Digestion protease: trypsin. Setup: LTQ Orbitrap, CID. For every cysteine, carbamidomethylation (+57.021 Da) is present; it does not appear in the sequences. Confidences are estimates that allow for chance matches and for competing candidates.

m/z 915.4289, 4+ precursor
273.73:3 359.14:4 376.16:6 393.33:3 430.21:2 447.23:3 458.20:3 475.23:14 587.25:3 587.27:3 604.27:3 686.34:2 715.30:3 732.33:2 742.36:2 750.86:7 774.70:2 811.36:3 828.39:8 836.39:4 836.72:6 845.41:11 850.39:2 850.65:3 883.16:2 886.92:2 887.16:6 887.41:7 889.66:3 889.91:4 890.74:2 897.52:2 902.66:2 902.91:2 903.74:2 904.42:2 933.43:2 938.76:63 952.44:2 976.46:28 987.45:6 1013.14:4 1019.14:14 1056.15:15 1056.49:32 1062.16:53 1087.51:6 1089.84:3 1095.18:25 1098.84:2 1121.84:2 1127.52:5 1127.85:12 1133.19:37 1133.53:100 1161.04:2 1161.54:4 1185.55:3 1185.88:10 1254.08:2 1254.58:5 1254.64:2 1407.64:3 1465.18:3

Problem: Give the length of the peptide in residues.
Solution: 31 residues in total.

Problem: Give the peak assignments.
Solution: 1133.53 -> y29+++ M+1; 938.76 -> y24+++; 1062.16 -> y27+++; 1133.19 -> y29+++; 976.46 -> y25+++; 1095.18 -> y28+++; 1019.14 -> y26+++; 475.23 -> b4+; 845.41 -> b7+; 828.39 -> b7-NH3+; 887.41 -> y15++; 750.86 -> y12++; 836.72 -> y21+++ M+1; 987.45 -> y17++; 376.16 -> b3+; 887.16 -> y30++++ M+1; 1087.51 -> y19++; 1254.58 -> y21++ M+1; 1161.54 -> y20++ M+1; 836.39 -> y21+++; 359.14 -> b3-NH3+; 587.25 -> b5-NH3+; 587.27 -> y5+; 604.27 -> b5+; 447.23 -> a4+; 458.20 -> b4-NH3+; 1407.64 -> y24++; 715.30 -> b6-NH3+; 886.92 -> y30++++; 1161.04 -> y20++; 732.33 -> b6+; 890.74 -> y22+++; 686.34 -> y11++; 1254.08 -> y21++

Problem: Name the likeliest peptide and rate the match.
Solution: NFNVEQISGYWFSIAEASDEREKIEEHGSMR
Assignment confidence: confident, 99%